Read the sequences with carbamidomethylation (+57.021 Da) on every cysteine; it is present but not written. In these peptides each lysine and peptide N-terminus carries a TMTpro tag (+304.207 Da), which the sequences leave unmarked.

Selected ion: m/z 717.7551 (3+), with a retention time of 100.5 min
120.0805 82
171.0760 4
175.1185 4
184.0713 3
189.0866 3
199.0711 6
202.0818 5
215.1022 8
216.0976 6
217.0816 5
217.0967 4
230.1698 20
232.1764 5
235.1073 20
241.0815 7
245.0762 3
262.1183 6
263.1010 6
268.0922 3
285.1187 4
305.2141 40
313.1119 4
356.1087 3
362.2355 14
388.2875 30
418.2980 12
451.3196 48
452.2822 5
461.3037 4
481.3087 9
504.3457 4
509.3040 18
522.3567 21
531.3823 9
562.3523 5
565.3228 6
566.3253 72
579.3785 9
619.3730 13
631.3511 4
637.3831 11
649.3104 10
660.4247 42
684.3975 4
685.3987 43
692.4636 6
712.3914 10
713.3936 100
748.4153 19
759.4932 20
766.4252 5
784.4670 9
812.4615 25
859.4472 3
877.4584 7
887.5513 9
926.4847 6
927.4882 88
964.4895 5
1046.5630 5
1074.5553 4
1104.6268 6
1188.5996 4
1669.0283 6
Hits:
1. LLEVQSQVEELQK 0.99
Monoisotopic mass: 2150.2444 Da; Precursor mass error: -0.4 ppm; Explained intensity: 20%; Source protein: Protein Hook homolog 3 (Hook3, Q8BUK6); Position in protein: 517-529; Protein's organism: Mus musculus; Measured neutral mass: 2150.243 Da
Matched peaks: 305.21 intact tag | 418.30 b1 | 451.32 y1 | 531.38 b2 | 562.35 y2-17 | 579.38 y2 | 660.42 b3 | 692.46 y3 | 759.49 b4 | 887.55 b5

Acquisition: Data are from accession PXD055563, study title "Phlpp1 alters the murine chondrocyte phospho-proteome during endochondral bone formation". The sample analysed here came from Mus musculus. The sample: material: chondrocytes; extract: total protein (unenriched); fraction: 04. Protein digestion was performed with trypsin. The mass spectrometer used for acquisition was Orbitrap Fusion Lumos.